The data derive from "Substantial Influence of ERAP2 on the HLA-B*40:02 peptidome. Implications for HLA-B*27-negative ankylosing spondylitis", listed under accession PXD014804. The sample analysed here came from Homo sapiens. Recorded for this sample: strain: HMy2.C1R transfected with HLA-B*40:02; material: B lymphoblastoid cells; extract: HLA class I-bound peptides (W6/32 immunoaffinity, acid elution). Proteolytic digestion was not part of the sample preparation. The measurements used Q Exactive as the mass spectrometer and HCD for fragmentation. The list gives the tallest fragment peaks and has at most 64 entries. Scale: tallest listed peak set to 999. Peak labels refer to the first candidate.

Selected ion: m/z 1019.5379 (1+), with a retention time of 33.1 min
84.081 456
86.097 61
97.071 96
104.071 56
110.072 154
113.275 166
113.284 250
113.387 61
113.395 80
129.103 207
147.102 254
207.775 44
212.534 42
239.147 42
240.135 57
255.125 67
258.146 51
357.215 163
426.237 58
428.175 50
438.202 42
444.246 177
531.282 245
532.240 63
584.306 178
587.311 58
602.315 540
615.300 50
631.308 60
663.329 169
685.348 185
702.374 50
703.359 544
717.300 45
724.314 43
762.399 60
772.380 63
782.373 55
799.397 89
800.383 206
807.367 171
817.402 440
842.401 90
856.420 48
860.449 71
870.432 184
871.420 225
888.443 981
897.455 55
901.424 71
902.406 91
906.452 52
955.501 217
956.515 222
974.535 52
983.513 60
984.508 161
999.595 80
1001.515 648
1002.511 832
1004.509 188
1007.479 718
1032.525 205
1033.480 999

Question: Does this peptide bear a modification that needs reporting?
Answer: No, none.

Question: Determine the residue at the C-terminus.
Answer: L/I = leucine or isoleucine.

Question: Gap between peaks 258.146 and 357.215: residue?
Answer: The two peaks differ by 99.069; this matches valine (V), residue mass 99.068.

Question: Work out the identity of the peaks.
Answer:
ion	m/z
y7	663.329
y8	762.399
b2	258.146
b3	357.215
b4	444.246
b5	531.282
b6	602.315
b7	703.359
b8	817.402
b9	888.443
b6-H2O	584.306
b7-H2O	685.348
b8-H2O	799.397
b8-NH3	800.383
b9-H2O	870.432
b9-NH3	871.420
a9	860.449
precursor-H2O	1001.515
precursor-NH3	1002.511
K-NH3 immonium	84.081
L/I immonium	86.097

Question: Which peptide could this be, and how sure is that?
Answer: KEVSSATNAL (0.99)

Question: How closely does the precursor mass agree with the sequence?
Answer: The computed m/z is 1019.5368; the error is therefore +1.1 ppm.

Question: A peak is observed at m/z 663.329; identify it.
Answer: The m/z 663.329 peak is y7, meaning the last 7 residues (SSATNAL), charge 1+.

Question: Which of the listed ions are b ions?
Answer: b2, b3, b4, b5, b6, b7, b8 and b9.